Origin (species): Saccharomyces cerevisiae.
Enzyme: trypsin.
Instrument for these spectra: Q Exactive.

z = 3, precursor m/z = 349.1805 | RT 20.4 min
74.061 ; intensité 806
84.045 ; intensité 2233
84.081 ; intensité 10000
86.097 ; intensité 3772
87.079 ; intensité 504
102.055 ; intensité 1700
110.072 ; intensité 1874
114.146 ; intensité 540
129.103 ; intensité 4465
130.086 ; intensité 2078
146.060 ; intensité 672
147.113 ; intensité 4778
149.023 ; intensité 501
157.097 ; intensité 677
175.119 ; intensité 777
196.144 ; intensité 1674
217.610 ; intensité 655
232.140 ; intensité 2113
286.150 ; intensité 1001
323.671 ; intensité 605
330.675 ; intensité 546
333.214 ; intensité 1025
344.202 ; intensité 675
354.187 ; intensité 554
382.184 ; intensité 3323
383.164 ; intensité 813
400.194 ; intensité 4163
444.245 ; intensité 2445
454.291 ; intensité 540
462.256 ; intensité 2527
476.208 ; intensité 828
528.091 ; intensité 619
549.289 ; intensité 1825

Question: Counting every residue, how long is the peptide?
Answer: Number of residues: 9.

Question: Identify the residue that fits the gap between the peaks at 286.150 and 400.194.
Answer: The two peaks differ by 114.044; this matches asparagine (N), residue mass 114.043.

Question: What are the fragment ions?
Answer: 74.061 (y1++), 84.045 (immonium E-H2O), 84.081 (immonium K-NH3), 102.055 (a1), 129.103 (y1-H2O), 130.086 (y1-NH3), 147.113 (y1), 286.150 (b2), 323.671 (y6++), 333.214 (y3), 382.184 (b3-H2O), 383.164 (b3-NH3), 400.194 (b3), 444.245 (y4-H2O), 462.256 (y4), 549.289 (y5)

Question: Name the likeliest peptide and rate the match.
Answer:
1. ERNPSESVK 0.99

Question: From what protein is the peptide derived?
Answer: Zinc finger chaperone ZPR1 (ZPR1, P53303), residues 258 to 266.

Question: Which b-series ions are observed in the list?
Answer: b2 and b3.